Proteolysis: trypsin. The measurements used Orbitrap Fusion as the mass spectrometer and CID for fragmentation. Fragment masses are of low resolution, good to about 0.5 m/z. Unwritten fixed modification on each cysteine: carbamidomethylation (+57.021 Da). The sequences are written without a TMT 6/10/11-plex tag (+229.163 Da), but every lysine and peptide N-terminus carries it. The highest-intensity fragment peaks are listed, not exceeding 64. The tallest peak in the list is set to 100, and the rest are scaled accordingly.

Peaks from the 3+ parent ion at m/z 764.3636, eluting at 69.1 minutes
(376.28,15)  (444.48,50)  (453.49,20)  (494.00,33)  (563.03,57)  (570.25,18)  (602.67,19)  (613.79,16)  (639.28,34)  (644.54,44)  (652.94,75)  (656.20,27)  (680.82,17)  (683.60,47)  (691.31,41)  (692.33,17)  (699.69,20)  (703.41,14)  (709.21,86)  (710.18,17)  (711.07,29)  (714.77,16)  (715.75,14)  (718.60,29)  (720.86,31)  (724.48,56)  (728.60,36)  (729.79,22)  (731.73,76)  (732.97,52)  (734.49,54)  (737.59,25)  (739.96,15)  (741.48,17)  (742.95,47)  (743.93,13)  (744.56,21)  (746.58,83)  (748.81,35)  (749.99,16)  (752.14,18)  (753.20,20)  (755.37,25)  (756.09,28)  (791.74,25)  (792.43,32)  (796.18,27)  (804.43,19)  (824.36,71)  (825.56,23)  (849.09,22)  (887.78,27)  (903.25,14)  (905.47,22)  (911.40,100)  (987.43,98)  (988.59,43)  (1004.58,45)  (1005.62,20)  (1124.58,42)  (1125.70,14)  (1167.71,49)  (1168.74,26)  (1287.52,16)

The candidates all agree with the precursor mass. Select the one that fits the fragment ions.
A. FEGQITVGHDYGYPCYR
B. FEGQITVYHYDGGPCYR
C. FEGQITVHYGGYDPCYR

B. The number of matched b and y ions is 9 for A, 18 for B and 14 for C.

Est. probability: 99%
Peak assignments:
- 987.43: y8
- 709.21: y6
- 652.94: b9^2
- 824.36: y7
- 563.03: y9^2
- 734.49: b10^2
- 1167.71: b8
- 1004.58: b7
- 644.54: y10^2
- 988.59: y8+i
- 1124.58: y9
- 691.31: b4 or y6-18
- 639.28: y16^3
- 1168.74: b8+i
- 849.09: b13^2
- 905.47: b6
- 744.56: y12^2
- 1005.62: b7+i
- 804.43: b5
- 710.18: y6+i
- 1287.52: y10
- 1125.70: y9+i